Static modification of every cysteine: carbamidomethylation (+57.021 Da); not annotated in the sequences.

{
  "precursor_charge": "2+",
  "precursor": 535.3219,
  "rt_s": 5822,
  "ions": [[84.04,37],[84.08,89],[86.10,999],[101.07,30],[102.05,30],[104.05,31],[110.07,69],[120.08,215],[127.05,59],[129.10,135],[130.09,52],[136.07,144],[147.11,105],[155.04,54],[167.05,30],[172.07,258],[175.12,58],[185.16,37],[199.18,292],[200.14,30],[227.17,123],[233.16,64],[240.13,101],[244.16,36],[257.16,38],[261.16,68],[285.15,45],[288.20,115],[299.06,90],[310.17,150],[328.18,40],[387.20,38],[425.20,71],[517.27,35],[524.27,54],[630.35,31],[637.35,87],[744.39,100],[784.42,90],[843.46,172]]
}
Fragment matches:
| m/z | ion |
|---|---|
| 86.10 | Imm-L/I |
| 175.12 | y1+ |
| 199.18 | a2+ |
| 227.17 | b2+ |
| 288.20 | y2+ |
| 517.27 | y4+ |
| 630.35 | y5+ |
| 744.39 | y6+ |
| 843.46 | y7+ |
Proposed peptides:
1. LIVNINDLR (prob. 0.99)
Modified residues: none | Elemental formula: C47H84N14O14 | Monoisotopic mass: 1068.6291 Da | Backbone bonds with an ion: 6 of 8 | Species: Sparus aurata | Order not fixed by the main ion series: N6-D7
Further peaks fit a co-eluting peptide: GNIFLVDYK (2+), giving y1+ 147.11, b2+ 172.07, b3+ 285.15, y2+ 310.17, y3+ 425.20, y4+ 524.27, y5+ 637.35, y6+ 784.42

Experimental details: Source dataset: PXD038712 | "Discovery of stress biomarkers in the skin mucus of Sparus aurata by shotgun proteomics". The biological source of the sample is Sparus aurata. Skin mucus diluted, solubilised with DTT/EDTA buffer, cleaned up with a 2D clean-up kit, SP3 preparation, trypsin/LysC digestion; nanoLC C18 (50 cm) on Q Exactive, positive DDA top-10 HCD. Sample details: material: skin mucus; treatment: repeated net-handling. Protease: trypsin. Measured on Q Exactive.